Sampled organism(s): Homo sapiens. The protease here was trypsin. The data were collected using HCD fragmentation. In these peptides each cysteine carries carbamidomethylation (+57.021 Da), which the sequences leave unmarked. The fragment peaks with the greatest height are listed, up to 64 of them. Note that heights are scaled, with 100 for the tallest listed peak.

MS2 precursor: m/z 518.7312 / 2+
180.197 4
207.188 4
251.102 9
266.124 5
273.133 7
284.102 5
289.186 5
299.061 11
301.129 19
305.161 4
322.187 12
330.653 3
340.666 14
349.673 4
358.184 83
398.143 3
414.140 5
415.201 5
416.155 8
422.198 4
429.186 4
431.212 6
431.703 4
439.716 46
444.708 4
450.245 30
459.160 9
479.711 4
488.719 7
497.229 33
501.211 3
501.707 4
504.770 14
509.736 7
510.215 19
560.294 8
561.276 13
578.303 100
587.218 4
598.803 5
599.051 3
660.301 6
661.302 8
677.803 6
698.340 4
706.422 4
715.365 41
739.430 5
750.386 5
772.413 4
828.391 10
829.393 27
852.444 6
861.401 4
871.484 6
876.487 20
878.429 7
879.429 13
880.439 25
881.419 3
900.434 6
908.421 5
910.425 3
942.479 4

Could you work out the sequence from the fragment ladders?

Given a precursor m/z of 518.7312 and a charge of 2+, the neutral mass equals 1035.448 Da.

y ladder from the C-terminus, baseline water + proton = 19.018:
y2 322.187: +303.169 = possibly F + R
y3 450.245: +128.058 = Q
y4 578.303: +128.058 = Q
y5 715.365: +137.062 = H
y6 878.429: +163.064 = Y
Difference between MH+ and the last y ion: 158.03 = D with the terminal +43.01

b ions read from the N-terminal end; the starting point is a proton (1.007):
b 459.160: +458.153 = an open gap
b 587.218: +128.058 = Q
MH+ minus water minus the last b ion: 431.23 = an open gap

From these steps alone: (carb)-DYHQQ[gap 303.169].

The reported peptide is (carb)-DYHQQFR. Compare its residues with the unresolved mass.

- FR: calculated 303.170, observed 303.169
Total: 1035.452 Da calculated, 1035.448 Da from the precursor.

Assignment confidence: 99%
Peak identities: 266.124: int. HQ; 273.133: int. YH-28; 301.129: int. YH; 305.161: y2-17; 322.187: y2; 349.673: y5-17^2+; 358.184: y5^2+; 429.186: int. YHQ; 439.716: y6^2+; 450.245: y3; 459.160: b3; 510.215: p-17^2+; 560.294: y4-18; 561.276: y4-17; 578.303: y4; 587.218: b4; 698.340: y5-17; 715.365: y5; 861.401: y6-17; 878.429: y6